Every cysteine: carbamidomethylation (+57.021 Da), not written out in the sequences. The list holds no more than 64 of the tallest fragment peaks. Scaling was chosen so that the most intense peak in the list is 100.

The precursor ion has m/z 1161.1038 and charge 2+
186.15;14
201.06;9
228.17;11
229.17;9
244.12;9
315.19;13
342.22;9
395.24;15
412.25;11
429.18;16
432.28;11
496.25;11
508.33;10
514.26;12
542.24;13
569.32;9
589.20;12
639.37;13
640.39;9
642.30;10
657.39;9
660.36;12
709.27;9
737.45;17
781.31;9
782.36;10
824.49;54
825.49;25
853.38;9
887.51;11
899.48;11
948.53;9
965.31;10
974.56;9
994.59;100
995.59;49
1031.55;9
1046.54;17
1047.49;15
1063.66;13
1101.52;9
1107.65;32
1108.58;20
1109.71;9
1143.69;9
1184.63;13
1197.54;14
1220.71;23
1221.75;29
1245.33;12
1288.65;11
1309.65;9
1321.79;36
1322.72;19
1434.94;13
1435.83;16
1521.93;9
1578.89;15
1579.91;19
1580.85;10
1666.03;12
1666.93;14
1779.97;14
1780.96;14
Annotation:
* 395.24 = y3
* 508.33 = y4
* 737.45 = y6
* 824.49 = y7
* 994.59 = y9
* 1107.65 = y10
* 1220.71 = y11
* 1321.79 = y12
* 1434.94 = y13
* 1521.93 = y14
* 1578.89 = y15
* 1666.03 = y16
* 1779.97 = y17
* 186.15 = b2
* 315.19 = b3
* 429.18 = b4
* 542.24 = b5
* 887.51 = b9
* 1101.52 = b11
* 412.25 = b4-NH3
* 639.37 = b6-NH3
* 782.36 = b8-H2O
* 1197.54 = b12-NH3
* 1309.65 = b13-H2O
* 514.26 = a5
* 825.49 = y7 isotope
* 995.59 = y9 isotope
* 1108.58 = y10 isotope
* 1322.72 = y12 isotope
* 1666.93 = y16 isotope
* 1780.96 = y17 isotope
Proposed peptide: ANENLNSGSLTLIGISNDLTFK (confident, 99%)
Modified residues: none | Formula: C100H165N27O36 | Theoretical neutral mass: 2320.1911 Da | Bond coverage: 16 of 21 | Taxon: Nitrosopumilus maritimus | Order not shown by the fragments: A1-N2, G14-I15, N17-D18, T20-K22

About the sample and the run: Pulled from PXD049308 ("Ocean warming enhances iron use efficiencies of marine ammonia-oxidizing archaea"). Sample organism: Nitrosopumilus maritimus SCM1. Sample conditions: strain: SCM1; material: whole cells; medium: trace metal clean medium with 1 mM ammonia. The digest was prepared with trypsin. MS used: Orbitrap Fusion. Low-resolution MS/MS; allow 0.5 m/z on fragment masses.